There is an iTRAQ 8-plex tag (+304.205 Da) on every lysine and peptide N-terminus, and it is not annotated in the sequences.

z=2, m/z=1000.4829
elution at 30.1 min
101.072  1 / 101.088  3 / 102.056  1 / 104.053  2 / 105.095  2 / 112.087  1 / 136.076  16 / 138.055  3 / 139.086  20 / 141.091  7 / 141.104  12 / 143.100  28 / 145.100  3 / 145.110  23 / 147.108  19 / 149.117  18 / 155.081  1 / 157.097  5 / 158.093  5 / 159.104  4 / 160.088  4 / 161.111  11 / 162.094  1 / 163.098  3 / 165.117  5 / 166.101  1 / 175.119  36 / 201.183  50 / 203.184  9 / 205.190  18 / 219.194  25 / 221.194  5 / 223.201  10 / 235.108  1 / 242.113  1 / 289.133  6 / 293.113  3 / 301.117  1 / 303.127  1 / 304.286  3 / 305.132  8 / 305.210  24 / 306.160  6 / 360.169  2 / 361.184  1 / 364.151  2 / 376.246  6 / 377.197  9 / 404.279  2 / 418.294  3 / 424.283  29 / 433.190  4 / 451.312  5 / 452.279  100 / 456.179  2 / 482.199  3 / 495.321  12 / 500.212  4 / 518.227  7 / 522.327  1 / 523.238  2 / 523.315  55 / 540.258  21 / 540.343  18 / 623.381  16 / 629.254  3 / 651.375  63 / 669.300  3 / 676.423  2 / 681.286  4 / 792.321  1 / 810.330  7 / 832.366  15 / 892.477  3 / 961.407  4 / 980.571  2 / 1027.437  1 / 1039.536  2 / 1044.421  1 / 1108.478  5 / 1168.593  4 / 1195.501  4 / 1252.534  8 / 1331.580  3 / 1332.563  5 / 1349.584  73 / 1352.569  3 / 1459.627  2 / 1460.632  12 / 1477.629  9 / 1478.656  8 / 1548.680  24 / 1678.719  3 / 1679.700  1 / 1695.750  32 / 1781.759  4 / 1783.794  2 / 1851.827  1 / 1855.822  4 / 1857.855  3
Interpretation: FAQPGSFEYEYAMR
Probability: 0.99
Modifications: only the fixed ones | Elemental formula: C85[13C]7H130N21[15N]O26S | Precursor mass error: +3.0 ppm | Intensity explained: 58% | Cleavages seen: 13 of 13 | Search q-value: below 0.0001 | Source protein: Non-POU domain containing, octamer-binding (A0A3Q1FW23) | Residues: 244-257
Peaks accounted for: 101.07 immonium Q, 102.06 immonium E, 104.05 immonium M, 112.09 immonium R-NH3, 136.08 immonium Y, 155.08 internal PG, 158.09 y1-NH3, 175.12 y1, 235.11 internal SF, 242.11 internal PGS, 289.13 y2-NH3, 293.11 internal EY, 305.21 whole tag, 306.16 y2, 360.17 y3-NH3, 364.15 internal SFE, 377.20 y3, 424.28 a1, 452.28 b1, 456.18 internal YEY, 495.32 a2, 518.23 internal PGSFE, 523.24 y4-NH3, 523.32 b2, 540.26 y4, 623.38 a3, 651.38 b3, 669.30 y5, 681.29 internal PGSFEY, 832.37 y6, 892.48 b6, 961.41 y7, 1039.54 b7, 1108.48 y8, 1168.59 b8, 1195.50 y9, 1252.53 y10, 1331.58 y11-H2O, 1332.56 y11-NH3, 1349.58 y11, 1459.63 y12-H2O, 1460.63 y12-NH3, 1477.63 y12, 1548.68 y13

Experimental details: Sample species: Acanthochromis polyacanthus. Sample details: material: whole brain; time: juvenile, 5 weeks old; extract: protein, tryptic peptides, SCX fractionated; mixed channels: control and elevated CO2 (short-term, long-term, inter-generational) for sensitive and tolerant parental phenotypes. enzyme=trypsin. Instrument | Q Exactive HF.